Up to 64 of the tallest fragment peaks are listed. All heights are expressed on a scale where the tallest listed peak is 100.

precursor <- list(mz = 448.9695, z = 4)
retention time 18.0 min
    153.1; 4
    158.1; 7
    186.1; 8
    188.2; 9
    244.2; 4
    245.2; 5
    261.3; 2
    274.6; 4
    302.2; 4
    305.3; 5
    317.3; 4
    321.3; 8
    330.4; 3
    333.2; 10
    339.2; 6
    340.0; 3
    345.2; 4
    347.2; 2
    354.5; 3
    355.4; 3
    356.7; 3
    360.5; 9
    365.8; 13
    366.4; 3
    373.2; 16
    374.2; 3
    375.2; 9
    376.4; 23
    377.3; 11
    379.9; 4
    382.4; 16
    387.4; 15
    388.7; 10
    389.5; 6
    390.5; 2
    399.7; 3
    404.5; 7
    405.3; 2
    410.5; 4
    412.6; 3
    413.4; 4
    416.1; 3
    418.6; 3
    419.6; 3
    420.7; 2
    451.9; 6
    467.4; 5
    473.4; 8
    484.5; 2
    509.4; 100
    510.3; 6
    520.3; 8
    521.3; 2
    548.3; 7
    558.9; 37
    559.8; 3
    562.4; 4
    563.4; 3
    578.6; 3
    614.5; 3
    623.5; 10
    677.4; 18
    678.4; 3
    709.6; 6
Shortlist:
1. [+304.2054]-AGDEVDEPSERER, probability 98%
Modifications: an iTRAQ 8-plex tag on the N-terminus
Chemical formula: C65[13C]7H117N22[15N]O30
Calculated mass: 1791.8542 Da
Bonds covered: 5 of 12
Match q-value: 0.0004
Protein match: Zinc finger protein 512 (Zfp512, A0A8I6A0X6)
Residues: 231-243
Residues whose order the peaks leave open: G2-D3, D6-E7, P8-R13
Peak assignments: 509.4 is y8^2+, 558.9 is y9^2+, 376.4 is b1, 677.4 is b4, 373.2 is y9^3+, 387.4 is y6^2+, 388.7 is b5^2+, 623.5 is y10^2+, 473.4 is y12^3+, 520.3 is a3, 548.3 is b3, 678.4 is b4 isotope

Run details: The sample is from Rattus rattus. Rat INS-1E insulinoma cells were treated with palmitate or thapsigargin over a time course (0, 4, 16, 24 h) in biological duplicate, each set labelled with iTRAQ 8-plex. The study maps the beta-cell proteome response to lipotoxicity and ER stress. The sample: material: INS-1E insulinoma cells; strain: INS-1E. Digestion of the proteins employed trypsin. Peptides were fragmented with CID and the spectra were recorded on LTQ Orbitrap Velos. MS2 resolution: low (0.5 m/z tolerance).